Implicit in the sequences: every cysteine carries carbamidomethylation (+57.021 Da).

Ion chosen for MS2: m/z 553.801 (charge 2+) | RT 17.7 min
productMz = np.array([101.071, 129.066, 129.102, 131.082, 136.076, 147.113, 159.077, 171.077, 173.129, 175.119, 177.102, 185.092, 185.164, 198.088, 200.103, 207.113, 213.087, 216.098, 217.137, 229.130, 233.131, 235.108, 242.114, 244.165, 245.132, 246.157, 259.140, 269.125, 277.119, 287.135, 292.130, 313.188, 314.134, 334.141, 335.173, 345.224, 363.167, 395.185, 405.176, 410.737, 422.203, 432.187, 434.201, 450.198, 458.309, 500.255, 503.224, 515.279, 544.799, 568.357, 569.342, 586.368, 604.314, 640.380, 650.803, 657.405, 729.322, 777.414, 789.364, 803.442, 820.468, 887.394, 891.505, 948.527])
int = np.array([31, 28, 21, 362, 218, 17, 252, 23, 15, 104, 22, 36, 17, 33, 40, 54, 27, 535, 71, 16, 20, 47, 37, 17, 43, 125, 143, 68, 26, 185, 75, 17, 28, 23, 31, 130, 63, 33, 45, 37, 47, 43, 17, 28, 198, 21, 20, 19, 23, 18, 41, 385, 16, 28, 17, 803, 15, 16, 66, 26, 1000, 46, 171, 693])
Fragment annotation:
imm(Q)	101.071
int(AG)	129.066
a2	131.082
imm(Y)	136.076
b2	159.077
y1	175.119
b3-H2O	198.088
int(AQ)	200.103
int(AY-CO)	207.113
b3	216.098
y2-NH3	229.130
int(AY)	235.108
y2	246.157
a4	259.140
b4-H2O	269.125
b4	287.135
int(GAY)	292.130
int(AQL)	313.188
y3	345.224
int(YAQ)	363.167
y7++	410.737
a5	422.203
b5-H2O	432.187
int(AYAQ)	434.201
b5	450.198
y4	458.309
b6-H2O	503.224
parent-H2O++	544.799
y5-NH3	569.342
y5	586.368
y6-NH3	640.380
y6	657.405
y7-NH3	803.442
y7	820.468
y8	891.505
y9	948.527
Match: SAGAYAQLVAR
Estimated probability: 0.99
Close rivals: n/a
Elemental formula: C48H79N15O15; Monoisotopic mass: 1105.5880 Da; Bonds covered: 9 of 10; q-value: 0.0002; Source protein: Large ribosomal subunit protein uL2 (rplB, Q9KNY7); Position in protein: 157-167; Order not shown by the fragments: S1-A2

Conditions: Source organism: Vibrio cholerae O1 biovar El Tor str. N16961. Recorded for this sample: strain: N16961; material: membrane fraction; fraction: gel band 10. Digestion enzyme: trypsin. Run on Orbitrap Fusion Lumos.